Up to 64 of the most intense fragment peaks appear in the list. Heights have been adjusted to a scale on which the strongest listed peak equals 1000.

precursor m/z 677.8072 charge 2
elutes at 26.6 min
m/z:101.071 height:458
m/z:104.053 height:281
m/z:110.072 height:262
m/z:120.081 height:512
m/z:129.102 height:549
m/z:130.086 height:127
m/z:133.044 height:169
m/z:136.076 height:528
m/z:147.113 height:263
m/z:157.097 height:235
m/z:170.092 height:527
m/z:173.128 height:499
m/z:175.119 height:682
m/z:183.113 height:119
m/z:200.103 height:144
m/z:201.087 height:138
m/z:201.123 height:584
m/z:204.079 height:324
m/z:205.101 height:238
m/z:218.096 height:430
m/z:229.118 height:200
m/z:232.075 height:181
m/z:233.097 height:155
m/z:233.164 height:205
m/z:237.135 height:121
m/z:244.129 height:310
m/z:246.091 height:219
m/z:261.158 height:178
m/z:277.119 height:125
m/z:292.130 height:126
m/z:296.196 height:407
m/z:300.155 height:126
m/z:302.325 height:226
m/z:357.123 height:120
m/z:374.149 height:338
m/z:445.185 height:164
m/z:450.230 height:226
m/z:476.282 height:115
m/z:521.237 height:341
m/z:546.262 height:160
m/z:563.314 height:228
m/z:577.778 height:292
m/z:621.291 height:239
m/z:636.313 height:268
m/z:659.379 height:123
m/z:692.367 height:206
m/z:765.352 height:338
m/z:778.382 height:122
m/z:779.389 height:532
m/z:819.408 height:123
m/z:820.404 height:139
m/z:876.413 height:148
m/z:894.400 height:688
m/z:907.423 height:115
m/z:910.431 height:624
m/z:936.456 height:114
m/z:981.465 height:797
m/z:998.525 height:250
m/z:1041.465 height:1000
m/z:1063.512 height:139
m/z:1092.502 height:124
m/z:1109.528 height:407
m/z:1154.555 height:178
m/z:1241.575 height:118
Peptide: NMQAMSELSTSR (99%)
Modified residues: none
Molecular formula: C52H91N17O21S2
Monoisotopic mass: 1353.6017 Da
Share of listed intensity explained: 31%
Bond coverage: 7 of 11
Stretches of unproven order: N1-M2, S6-E7, S9-S11
Labelled peaks:
175.12: y1
450.23: y4
563.31: y5
779.39: y7
910.43: y8
981.47: y9
1109.53: y10
246.09: b2
374.15: b3
445.19: b4
1092.50: y10-NH3
546.26: y10-H2O^2+
357.12: b3-NH3
218.10: a2
101.07: imm. Q
104.05: imm. M
Probable co-eluting peptide: LSIFEEC(cam)GGSKK (2+), giving y1 147.11, b2 201.12, y5 476.28, y6 636.31, y7 765.35, y8 894.40, y9 1041.47, y10 1154.56, y11 1241.58

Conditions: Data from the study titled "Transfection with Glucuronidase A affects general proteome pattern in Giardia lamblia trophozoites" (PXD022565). Species of origin: Giardia duodenalis assemblage B. Sample details: strain: WBC6; material: trophozoites; genotype: wild type (untransfected); medium: modified TYI-S-33. Proteolysis was carried out with trypsin. Which instrument and fragmentation? Q Exactive HF and HCD.